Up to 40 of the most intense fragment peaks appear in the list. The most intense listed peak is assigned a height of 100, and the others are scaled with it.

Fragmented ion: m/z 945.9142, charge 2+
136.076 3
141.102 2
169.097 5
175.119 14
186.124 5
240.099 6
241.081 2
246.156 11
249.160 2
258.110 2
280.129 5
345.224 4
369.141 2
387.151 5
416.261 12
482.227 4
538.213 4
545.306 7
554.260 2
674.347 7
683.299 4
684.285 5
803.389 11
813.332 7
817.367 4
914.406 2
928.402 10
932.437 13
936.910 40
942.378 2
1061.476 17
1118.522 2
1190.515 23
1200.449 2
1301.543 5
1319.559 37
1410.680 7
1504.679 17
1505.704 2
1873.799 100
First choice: QEEK[Carbamidomethyl]EEEEEEEAVAR - high, 90%
Elemental formula: C75H119N21O36; Theoretical neutral mass: 1889.8127 Da; Precursor error: +0.6 ppm; Source protein: Chromogranin-A (Chga, P26339); Protein positions: 235-249; Organism: Mus musculus; Order taken from the database: Q1-E2
What each peak is:
136.076 3 none
141.102 2 none
169.097 5 none
175.119 14 y1+
186.124 5 none
240.099 6 b2-H2O+
241.081 2 b2-NH3+
246.156 11 y2+
249.160 2 none
258.110 2 b2+
280.129 5 none
345.224 4 y3+
369.141 2 b3-H2O+
387.151 5 b3+
416.261 12 y4+
482.227 4 none
538.213 4 none
545.306 7 y5+
554.260 2 b4-H2O+
674.347 7 y6+
683.299 4 b5-H2O+
684.285 5 b5-NH3+
803.389 11 y7+
813.332 7 b6-NH3+
817.367 4 y13++
914.406 2 none
928.402 10 none
932.437 13 y8+
936.910 40 parent-H2O++
942.378 2 b7-NH3+
1061.476 17 y9+
1118.522 2 none
1190.515 23 y10+
1200.449 2 b9-NH3+
1301.543 5 y11-H2O+
1319.559 37 y11+
1410.680 7 none
1504.679 17 y12+
1505.704 2 none
1873.799 100 none

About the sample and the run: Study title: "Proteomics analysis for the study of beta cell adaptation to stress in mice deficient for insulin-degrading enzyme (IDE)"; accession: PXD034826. Species: Mus musculus. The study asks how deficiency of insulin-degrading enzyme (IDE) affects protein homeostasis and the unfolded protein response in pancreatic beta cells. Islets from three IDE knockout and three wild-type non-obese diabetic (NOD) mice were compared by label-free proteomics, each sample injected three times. Recorded for this sample: strain: NOD; material: pancreatic islets. The peptides result from digestion with trypsin. Instrument = timsTOF. Fragment peaks have been charge-reduced to 1+ wherever their charge could be determined.